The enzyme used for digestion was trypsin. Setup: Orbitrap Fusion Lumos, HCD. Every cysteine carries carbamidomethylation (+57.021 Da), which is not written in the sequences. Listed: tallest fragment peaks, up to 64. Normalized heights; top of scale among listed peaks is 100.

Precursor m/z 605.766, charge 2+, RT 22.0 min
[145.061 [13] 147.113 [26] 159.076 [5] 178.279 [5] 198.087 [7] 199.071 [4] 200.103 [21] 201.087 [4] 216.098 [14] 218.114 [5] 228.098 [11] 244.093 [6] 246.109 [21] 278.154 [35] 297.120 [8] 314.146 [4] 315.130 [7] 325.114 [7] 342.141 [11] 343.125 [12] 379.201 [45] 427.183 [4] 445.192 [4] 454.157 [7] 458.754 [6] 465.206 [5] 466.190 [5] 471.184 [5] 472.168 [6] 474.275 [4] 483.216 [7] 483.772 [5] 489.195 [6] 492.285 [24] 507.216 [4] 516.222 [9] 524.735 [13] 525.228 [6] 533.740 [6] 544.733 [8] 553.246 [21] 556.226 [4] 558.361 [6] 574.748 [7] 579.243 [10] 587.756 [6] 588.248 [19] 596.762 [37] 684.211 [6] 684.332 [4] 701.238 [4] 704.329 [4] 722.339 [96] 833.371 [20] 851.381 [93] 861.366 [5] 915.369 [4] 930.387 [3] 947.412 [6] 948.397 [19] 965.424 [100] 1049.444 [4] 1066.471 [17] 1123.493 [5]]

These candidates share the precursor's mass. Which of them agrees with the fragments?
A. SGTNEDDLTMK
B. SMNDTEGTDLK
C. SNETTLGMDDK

Candidate A: SGTNEDDLTMK. b and y ion matches: 14 for A, 2 for B and 2 for C.

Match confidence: 0.99
Peak annotations:
  147.113 y1
  278.154 y2
  379.201 y3
  492.285 y4
  722.339 y6
  851.381 y7
  965.424 y8
  483.216 y8(2+)
  1066.471 y9
  533.740 y9(2+)
  1123.493 y10
  145.061 b2
  246.109 b3
  489.195 b5
  474.275 y4-18
  704.329 y6-18
  833.371 y7-18
  947.412 y8-18
  948.397 y8-17
  1049.444 y9-17
  524.735 y9-18(2+)
  525.228 y9-17(2+)
  553.246 y10-18(2+)
  228.098 b3-18
  342.141 b4-18
  343.125 b4-17
  471.184 b5-18
  472.168 b5-17
  701.238 b7-18
  915.369 b9-18
  218.114 a3
  596.762 precursor-18(2+)
  159.076 int(GT)
  198.087 int(TN-18)
  216.098 int(TN)
  244.093 int(NE)
  445.192 int(DDLT)